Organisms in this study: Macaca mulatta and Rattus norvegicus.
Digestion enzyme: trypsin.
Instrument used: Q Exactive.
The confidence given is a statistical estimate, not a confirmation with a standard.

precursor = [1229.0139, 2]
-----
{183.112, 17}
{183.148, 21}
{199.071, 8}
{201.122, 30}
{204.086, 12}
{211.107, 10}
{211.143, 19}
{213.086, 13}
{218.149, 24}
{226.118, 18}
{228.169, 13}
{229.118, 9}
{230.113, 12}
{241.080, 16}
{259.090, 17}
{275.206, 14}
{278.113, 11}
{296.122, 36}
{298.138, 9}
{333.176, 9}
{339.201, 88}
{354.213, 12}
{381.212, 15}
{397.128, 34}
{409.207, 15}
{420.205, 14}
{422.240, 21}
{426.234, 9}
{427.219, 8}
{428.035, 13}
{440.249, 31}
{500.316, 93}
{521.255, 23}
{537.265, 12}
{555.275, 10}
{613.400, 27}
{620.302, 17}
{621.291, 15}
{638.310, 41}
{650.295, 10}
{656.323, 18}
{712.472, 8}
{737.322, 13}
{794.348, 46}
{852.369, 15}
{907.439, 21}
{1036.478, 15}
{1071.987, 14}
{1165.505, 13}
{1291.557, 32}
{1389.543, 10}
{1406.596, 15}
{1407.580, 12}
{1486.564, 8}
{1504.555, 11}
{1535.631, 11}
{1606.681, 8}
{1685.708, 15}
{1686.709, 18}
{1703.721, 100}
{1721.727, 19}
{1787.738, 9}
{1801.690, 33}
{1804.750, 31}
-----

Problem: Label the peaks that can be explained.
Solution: int(PL-CO) at 183.148, b2-H2O at 199.071, y2-NH3 at 201.122, int(PL) at 211.143, y2 at 218.149, int(QT) at 230.113, int(EE-H2O) at 241.080, int(EE) at 259.090, b3-H2O at 296.122, int(PAE) at 298.138, y3 at 333.176, int(PLQ) at 339.201, b4-H2O at 409.207, y4 at 420.205, int(SPLQ) at 426.234, b4 at 427.219, int(PLQT) at 440.249, y5 at 521.255, b5-H2O at 537.265, b5 at 555.275, b6-H2O at 638.310, y6 at 650.295, b6 at 656.323, y7 at 737.322, y8 at 794.348, y17-H3PO4(2+) at 852.369, y9 at 907.439, y10 at 1036.478, y21-H3PO4(2+) at 1071.987, y11 at 1165.505, y13-H3PO4 at 1291.557, y13 at 1389.543, y14-H3PO4 at 1406.596, y14-H2O at 1486.564, y14 at 1504.555, y15-H3PO4 at 1535.631, y16-H3PO4 at 1606.681, y17-H3PO4 at 1703.721, y17 at 1801.690, y18-H3PO4 at 1804.750

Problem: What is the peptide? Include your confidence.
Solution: ESPLQTPAEDGS(ph)EELGSETSDAK (firm)

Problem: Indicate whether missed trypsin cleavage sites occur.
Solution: No missed cleavages.